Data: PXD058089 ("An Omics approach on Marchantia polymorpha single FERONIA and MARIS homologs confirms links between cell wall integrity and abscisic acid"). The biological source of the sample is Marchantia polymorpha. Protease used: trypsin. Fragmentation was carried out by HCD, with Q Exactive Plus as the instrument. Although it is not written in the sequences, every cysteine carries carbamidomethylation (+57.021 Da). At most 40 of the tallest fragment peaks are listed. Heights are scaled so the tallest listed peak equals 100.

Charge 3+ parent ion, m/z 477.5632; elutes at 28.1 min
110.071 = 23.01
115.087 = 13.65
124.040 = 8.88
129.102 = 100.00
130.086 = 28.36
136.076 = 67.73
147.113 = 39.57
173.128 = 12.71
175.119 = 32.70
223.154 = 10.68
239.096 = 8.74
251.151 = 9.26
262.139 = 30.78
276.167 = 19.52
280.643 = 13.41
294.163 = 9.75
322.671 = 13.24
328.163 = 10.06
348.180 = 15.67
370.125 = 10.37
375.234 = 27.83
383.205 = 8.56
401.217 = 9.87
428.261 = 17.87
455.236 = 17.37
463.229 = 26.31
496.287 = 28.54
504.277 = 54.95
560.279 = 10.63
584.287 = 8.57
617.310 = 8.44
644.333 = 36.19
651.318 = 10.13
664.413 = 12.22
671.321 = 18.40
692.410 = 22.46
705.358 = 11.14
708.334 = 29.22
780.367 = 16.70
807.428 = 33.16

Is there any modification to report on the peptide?
Yes, this peptide carries oxidation on M9.

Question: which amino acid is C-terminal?
R = arginine.

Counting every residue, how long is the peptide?
Length: 13 residues.

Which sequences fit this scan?
YKGGGPYGM[+15.9949]EVTR (98%)

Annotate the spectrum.
136.08 → Imm-Y
504.28 → y4
644.33 → y6-CH4SO
175.12 → y1
708.33 → y6
375.23 → y3
463.23 → b5
276.17 → y2
780.37 → b8
280.64 → b6^2
560.28 → b6
651.32 → y5